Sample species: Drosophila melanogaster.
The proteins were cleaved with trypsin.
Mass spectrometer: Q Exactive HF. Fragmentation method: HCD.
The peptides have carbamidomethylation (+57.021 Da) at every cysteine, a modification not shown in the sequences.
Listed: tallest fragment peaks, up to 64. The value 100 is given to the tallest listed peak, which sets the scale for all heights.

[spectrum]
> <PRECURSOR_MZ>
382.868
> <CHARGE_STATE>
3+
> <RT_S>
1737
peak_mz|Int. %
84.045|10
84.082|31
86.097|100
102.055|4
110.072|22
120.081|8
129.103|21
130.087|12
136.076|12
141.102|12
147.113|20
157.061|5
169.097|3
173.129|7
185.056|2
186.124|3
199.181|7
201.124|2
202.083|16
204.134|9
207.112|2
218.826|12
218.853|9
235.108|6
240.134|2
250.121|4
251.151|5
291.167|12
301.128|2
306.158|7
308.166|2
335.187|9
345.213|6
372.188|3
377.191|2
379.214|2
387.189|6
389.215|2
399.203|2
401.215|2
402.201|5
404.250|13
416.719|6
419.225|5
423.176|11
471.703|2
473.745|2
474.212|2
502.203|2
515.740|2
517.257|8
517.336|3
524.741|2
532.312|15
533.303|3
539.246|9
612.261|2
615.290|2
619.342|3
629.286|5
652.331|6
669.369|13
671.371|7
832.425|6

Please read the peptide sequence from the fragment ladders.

Precursor m/z 382.868, charge 3+, neutral mass 1145.582 Da.

With water plus a proton (19.018) as the starting point, the y ladder from the C-terminus reads:
y1 147.113: +128.095 = K
y2 204.134: +57.021 = G
y3 291.167: +87.033 = S
y4 419.225: +128.058 = Q
y5 532.312: +113.087 = L/I
y6 669.369: +137.057 = H
y7 832.425: +163.056 = Y
Subtract the last y ion from the whole peptide (MH+): 314.16 = a gap, perhaps K + W

b ions, from the N-terminus, starting at a proton (1.007):
b2 201.124: +200.117 = a gap, perhaps L/I + S, or T + V
b? 615.290: +414.166 = an unread stretch

Between the cleavages of b 201.124 and y 832.425, by the precursor mass: 114.05 = N

Reading, N- to C-terminus: {200.117}NYHLQSGK (unresolved stretches are given as masses). L = Leu or Ile.

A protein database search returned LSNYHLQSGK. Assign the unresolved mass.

LS accounts for the 200.117 gap (calc. 200.116).
The peptide's calculated mass is 1145.583 Da.

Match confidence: very high, 99%
Assigned peaks:
immonium Q-NH3	84.045
immonium K-NH3	84.082
immonium L/I	86.097
immonium H	110.072
y1-H2O+	129.103
y1-NH3+	130.087
immonium Y	136.076
y1+	147.113
a2+	173.129
y2-H2O+	186.124
b2+	201.124
internal SN	202.083
y2+	204.134
internal HL	251.151
y3+	291.167
internal YH	301.128
y6++	335.187
precursor-NH3+++	377.191
y4-H2O+	401.215
y4-NH3+	402.201
y7++	416.719
y4+	419.225
y8++	473.745
internal SNYH	502.203
y9++	517.257
y5+	532.312
b5+	615.290
y6+	669.369
y7+	832.425